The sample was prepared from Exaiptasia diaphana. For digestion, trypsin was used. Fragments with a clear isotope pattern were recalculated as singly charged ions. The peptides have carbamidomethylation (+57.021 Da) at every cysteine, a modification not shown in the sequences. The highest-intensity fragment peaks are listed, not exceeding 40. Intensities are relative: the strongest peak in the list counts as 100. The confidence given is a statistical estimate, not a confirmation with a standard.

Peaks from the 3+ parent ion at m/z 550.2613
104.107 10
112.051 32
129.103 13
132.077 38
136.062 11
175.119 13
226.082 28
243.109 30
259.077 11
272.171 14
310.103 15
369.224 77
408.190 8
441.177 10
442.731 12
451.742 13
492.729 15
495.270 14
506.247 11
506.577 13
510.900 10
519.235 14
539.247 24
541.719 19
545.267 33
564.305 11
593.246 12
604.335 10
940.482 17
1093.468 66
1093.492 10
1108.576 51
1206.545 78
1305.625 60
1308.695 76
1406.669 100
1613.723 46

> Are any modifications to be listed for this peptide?
Yes. Modification entry: phosphorylation on S11.

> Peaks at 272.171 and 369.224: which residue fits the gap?
Difference 97.053, in line with proline (P) (residue mass 97.053).

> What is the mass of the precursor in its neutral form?
The m/z less the proton mass (1.00728), all multiplied by 3, is 1647.762 Da.

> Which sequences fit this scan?
1. NQTVINEEKGS[Phospho]PPR - very strong

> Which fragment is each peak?
175.119 y1, 226.082 b2-NH3, 243.109 b2, 272.171 y2, 369.224 y3, 495.270 y5-H3PO4, 593.246 y5, 1093.468 y9, 1108.576 y10-H3PO4, 1206.545 y10, 1305.625 y11, 1308.695 y12-H3PO4, 1406.669 y12

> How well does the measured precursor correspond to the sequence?
Theoretical m/z = 550.2612, thus error = +0.2 ppm.